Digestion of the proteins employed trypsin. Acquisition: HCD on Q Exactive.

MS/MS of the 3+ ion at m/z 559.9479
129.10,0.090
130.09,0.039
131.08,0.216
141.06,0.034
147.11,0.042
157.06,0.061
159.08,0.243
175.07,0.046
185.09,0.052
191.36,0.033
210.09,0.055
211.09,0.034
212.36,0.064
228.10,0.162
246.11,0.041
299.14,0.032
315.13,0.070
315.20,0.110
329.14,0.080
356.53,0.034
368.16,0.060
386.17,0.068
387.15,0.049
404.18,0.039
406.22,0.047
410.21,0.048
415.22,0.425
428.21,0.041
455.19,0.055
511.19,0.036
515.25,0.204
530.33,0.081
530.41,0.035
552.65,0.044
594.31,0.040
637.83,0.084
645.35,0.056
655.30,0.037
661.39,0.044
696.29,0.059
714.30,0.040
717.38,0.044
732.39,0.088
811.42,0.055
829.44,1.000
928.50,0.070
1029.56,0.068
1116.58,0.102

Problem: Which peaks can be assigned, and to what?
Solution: 129.10 = y1-H2O; 130.09 = y1-NH3; 131.08 = a2; 141.06 = b2-H2O; 147.11 = y1; 157.06 = int. SS-H2O; 159.08 = b2; 175.07 = int. SS; 185.09 = int. PS; 228.10 = b3-H2O; 246.11 = b3; 315.13 = b4-H2O; 315.20 = y3; 386.17 = b5-H2O; 387.15 = int. PSDS; 404.18 = b5; 406.22 = y8-H2O++; 415.22 = y8++; 428.21 = int. DSKP; 530.33 = y5; 594.31 = y12++; 637.83 = y13++; 645.35 = y6; 732.39 = y7; 811.42 = y8-H2O; 829.44 = y8; 928.50 = y9; 1029.56 = y10; 1116.58 = y11

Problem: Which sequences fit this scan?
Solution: ASSSASASTVPSDSKPAK (prob. 99%)

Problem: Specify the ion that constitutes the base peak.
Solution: That peak, m/z 829.44, is y8: the last 8 residues (PSDSKPAK), charge 1+.

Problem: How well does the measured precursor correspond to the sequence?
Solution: That is an error of +0.1 ppm, since the calculated m/z is 559.9478.

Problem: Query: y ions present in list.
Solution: y1, y3, y5, y6, y7, y8, y9, y10, y11, y12 and y13.